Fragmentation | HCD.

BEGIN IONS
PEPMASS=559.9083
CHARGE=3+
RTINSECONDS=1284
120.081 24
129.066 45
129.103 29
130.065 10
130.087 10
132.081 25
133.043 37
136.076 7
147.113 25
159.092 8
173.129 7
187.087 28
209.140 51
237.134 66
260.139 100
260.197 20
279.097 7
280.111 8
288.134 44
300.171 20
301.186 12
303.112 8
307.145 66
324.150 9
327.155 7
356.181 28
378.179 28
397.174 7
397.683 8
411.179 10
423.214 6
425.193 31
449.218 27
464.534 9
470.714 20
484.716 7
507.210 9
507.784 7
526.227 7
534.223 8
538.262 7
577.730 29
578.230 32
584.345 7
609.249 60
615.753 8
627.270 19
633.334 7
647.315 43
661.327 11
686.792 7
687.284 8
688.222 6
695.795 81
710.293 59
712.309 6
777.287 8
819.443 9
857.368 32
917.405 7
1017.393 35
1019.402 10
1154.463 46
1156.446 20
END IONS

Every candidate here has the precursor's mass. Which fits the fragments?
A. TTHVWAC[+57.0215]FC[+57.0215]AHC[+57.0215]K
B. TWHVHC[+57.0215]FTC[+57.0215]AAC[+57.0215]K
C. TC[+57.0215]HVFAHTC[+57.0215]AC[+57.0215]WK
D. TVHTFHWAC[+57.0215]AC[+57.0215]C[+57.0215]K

Choice B (TWHVHC[+57.0215]FTC[+57.0215]AAC[+57.0215]K).

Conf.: confident
Peak assignments: 120.081 is Imm-F | 129.103 is y1-H2O | 130.087 is y1-NH3 | 133.043 is Imm-C(cam) | 147.113 is y1 | 159.092 is Imm-W | 209.140 is internal-HV-CO | 237.134 is internal-HV | 260.139 is a2 | 288.134 is b2 | 303.112 is internal-C[+57.0215]AA | 307.145 is y2 | 378.179 is y3 | 411.179 is b6++ | 423.214 is internal-WHV | 425.193 is b3 | 449.218 is y4 | 484.716 is b7++ | 526.227 is b8-H2O++ | 534.223 is internal-HVHC[+57.0215] | 577.730 is y9++ | 578.230 is y9++ 13C | 609.249 is y5 | 627.270 is y10++ | 661.327 is b5 | 686.792 is y11-H2O++ | 687.284 is y11-NH3++ | 695.795 is y11++ | 710.293 is y6 | 857.368 is y7 | 1017.393 is y8 | 1154.463 is y9